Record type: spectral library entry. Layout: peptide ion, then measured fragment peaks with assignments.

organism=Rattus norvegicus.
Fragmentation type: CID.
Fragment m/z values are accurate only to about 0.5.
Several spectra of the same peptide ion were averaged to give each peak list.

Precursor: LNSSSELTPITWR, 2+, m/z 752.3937
462.3   19 y3
660.2   6
672.4   100 y5
673.4   28 y5 M+1
695.6   9
698.6   9
699.7   9
700.5   7
713.3   10 b7-18
714.2   17 b7-17
715.8   16
717.3   7
725.3   17
726.1   17
727.5   5
730.5   6
731.2   11 b7
734.6   28
739.8   6
742.6   7
743.4   11 parent-18^2
773.4   53 y6
774.5   15 y6 M+1
796.3   8
797.3   12
814.3   19 b8-18
815.4   24 b8-17
832.2   14 b8
833.3   6 b8 M+1
886.5   21 y7
887.5   8 y7 M+1
894.4   8
895.5   6
1015.5   9 y8
1024.5   6 b10-18
1025.4   7 b10-17
1042.4   6 b10
1102.5   8 y9
1189.5   7 y10
1276.5   8 y11
Estimated probability: 99%

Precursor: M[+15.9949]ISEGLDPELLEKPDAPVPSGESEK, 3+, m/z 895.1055
671.2   7
733.3   8 y7
762.4   5 b7
775.0   4
790.6   4
792.0   7 y15^2
793.2   11
837.8   7
848.6   5 y16^2
858.8   5
868.1   5
873.9   13
874.8   9
876.4   10
877.5   24
878.4   29 b16^2
879.5   6
883.1   9
883.9   4
929.4   6 y9
961.7   60 y18^2
962.6   14
1000.5   7 y10
1001.5   5 y10 M+1
1002.5   10
1003.5   5
1019.3   32 y19^2
1020.2   7
1075.7   9 y20^2
1076.6   5
1104.3   45 y21^2
1105.2   19
1131.5   4
1159.9   10
1168.9   25 y22^2
1169.6   6
1185.0   4
1203.3   8
1212.1   59 y23^2
1212.8   100
Estimated probability: 99%

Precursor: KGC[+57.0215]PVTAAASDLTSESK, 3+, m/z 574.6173
425.5   17
428.7   25 b9^2
450.3   41 y4
460.1   19
461.2   26
469.1   17
472.2   21 b10^2
496.0   27
497.4   17
501.9   37
503.0   19
530.0   28 b11^2
538.6   20
539.3   30
547.5   28
551.4   26 y5
556.3   28
557.3   46
558.2   22
559.1   18
561.9   16
562.8   100
563.8   25
564.6   31
565.3   59
566.0   51
636.9   56 b13^2
664.3   16 y6
671.6   18 b14-18^2
680.1   22
723.1   18
727.2   18
736.0   23
745.1   26 b15^2
752.1   18
753.2   50
779.5   23 y7
788.5   48 b16^2
866.2   24
919.3   18
Estimated probability: 99%